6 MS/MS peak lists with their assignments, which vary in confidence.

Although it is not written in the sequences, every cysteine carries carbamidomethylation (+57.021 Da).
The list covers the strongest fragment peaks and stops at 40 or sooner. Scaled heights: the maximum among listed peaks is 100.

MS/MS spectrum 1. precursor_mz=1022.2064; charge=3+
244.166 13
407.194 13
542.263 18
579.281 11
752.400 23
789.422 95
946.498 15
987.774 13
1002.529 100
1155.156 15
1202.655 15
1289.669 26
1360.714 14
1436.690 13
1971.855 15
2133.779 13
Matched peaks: 407.194 = y3 | 579.281 = y5 | 789.422 = y7 | 1002.529 = y10 | 1202.655 = y12 | 1289.669 = y13 | 1360.714 = y14 | 542.263 = b5 | 752.400 = b7
Sequence: VGRDNPIKNMFFTALASSLGGVPLTAMEK
Conf.: 90%
Modified residues: none
Intensity explained: 76%
Bond coverage: 9 of 28
Order not fixed by the main ion series: V1-N5, P6-I7, K8-L15, S18-L19, G20-V22, P23-L24, T25-A26, M27-K29

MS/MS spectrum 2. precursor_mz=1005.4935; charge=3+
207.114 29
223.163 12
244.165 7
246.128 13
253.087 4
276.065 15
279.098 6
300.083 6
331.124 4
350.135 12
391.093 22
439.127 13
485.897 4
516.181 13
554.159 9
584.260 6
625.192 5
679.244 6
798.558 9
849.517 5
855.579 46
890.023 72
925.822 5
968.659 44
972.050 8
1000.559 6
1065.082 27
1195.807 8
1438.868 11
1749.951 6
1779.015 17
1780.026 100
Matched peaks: 798.558 = y7 | 855.579 = y8 | 968.659 = y9 | 1195.807 = y11 | 1438.868 = y13 | 1779.015 = y16 | 890.023 = y16²⁺ | 350.135 = b3 | 625.192 = b5 | 207.114 = a2 | 276.065 = int(DC) | 279.098 = int(YD) | 391.093 = int(DCD) | 439.127 = int(YDC) | 554.159 = int(YDCD)
Sequence: AYDCDYVEGYPGWNEQVLGGKLLLVR
Conf.: 90%
Modified residues: only the fixed ones
Intensity explained: 58%
Bond coverage: 8 of 25
Order not fixed by the main ion series: A1-D3, C4-D5, Y6-Y10, P11-W13, N14-E15, Q16-V17, G20-R26

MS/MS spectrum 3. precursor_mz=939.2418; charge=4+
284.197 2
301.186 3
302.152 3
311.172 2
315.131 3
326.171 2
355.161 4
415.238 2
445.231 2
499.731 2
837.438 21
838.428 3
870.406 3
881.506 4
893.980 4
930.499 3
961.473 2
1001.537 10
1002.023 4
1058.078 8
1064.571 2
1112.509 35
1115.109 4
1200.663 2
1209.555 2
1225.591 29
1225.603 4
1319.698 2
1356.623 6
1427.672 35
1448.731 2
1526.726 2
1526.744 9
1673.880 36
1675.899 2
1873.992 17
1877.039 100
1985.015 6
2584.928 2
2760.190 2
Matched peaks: 301.186 = y3 | 1064.571 = y9 | 1319.698 = y12 | 1673.880 = y15 | 837.438 = y15²⁺ | 893.980 = y16²⁺ | 1873.992 = y17 | 1001.537 = y18²⁺ | 1058.078 = y19²⁺ | 870.406 = b8 | 499.731 = b9²⁺ | 1112.509 = b10 | 1225.591 = b11 | 1356.623 = b12 | 1427.672 = b13 | 1526.744 = b14 | 1985.015 = y18-NH3 | 355.161 = b6-NH3²⁺ | 284.197 = int(AVI) | 302.152 = int(MAV) | 315.131 = int(EQG) | 415.238 = int(IMAV)
Sequence: RPQSEQGSQNIMAVILQSLPQEAALTKIEYEGPK
Conf.: 90%
Modified residues: none
Intensity explained: 63%
Bond coverage: 15 of 33
Order not fixed by the main ion series: R1-S8, P20-E22, A23-L25, T26-E31, G32-K34

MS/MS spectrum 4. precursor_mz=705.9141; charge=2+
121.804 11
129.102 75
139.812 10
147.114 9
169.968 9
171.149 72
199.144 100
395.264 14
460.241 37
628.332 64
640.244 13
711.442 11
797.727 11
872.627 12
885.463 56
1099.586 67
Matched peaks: 147.114 = y1 | 460.241 = y4 | 628.332 = y6 | 885.463 = y8 | 1099.586 = y10 | 199.144 = b2 | 129.102 = y1-H2O | 395.264 = b4-H2O | 171.149 = a2
Sequence: VVITIKEPAPSEK
Conf.: 99%
Modified residues: none
Intensity explained: 87%
Bond coverage: 6 of 12
Order not fixed by the main ion series: T4-I5, K6-E7, P8-A9, P10-E12

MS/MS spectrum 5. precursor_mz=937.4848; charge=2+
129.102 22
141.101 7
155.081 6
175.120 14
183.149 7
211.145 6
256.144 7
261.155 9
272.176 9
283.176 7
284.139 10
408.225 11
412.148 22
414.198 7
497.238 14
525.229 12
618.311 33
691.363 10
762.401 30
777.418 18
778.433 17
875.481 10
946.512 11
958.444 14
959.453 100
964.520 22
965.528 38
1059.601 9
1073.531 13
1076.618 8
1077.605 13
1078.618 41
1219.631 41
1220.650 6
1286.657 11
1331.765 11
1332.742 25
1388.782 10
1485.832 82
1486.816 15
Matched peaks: 691.363 = y6 | 762.401 = y7 | 875.481 = y8 | 946.512 = y9 | 1059.601 = y10 | 1219.631 = y11 | 1332.742 = y12 | 129.102 = y1-H2O | 412.148 = b5-NH3 | 525.229 = b6-NH3 | 414.198 = int(ANEV)
Sequence: QDAGGLLCLAIANEVTTK
Conf.: 90%
Modified residues: only the fixed ones
Intensity explained: 26%
Bond coverage: 7 of 17
Order not fixed by the main ion series: Q1-L6, N13-K18

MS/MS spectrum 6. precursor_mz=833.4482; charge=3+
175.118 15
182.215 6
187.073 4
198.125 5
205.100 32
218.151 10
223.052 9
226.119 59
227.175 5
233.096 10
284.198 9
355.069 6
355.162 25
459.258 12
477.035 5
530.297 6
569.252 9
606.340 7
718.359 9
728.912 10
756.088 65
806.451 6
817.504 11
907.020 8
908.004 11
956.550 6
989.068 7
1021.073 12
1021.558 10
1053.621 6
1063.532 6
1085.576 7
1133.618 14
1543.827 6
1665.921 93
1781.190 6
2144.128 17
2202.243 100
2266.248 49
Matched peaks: 175.118 = y1 | 728.912 = y13²⁺ | 907.020 = y16²⁺ | 956.550 = y17²⁺ | 1021.073 = y18²⁺ | 2266.248 = y20 | 1133.618 = y20²⁺ | 756.088 = y20³⁺ | 233.096 = b2 | 989.068 = y18-CH4SO²⁺ | 2202.243 = y20-CH4SO | 205.100 = a2 | 284.198 = int(LIG) | 355.162 = int(PQE)
Sequence: MTPQEVDKIILIGGPTRM[Oxidation]PMVR
Conf.: 50%
Alternatives: MTPQEVDKIILIGGPTRMPM[Oxidation]VR (prob. 40%)
The site of the modification is ambiguous.

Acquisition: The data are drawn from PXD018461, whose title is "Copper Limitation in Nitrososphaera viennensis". Sample source (organism): Nitrososphaera viennensis EN76. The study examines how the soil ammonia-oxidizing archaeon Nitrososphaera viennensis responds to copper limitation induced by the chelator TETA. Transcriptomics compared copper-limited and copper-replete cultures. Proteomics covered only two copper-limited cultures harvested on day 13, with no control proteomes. Enzymatic digestion was performed using trypsin. The instrument used was Q Exactive Plus. These are deconvoluted peaks, so an ion of higher charge, the precursor included, can appear at its 1+ m/z.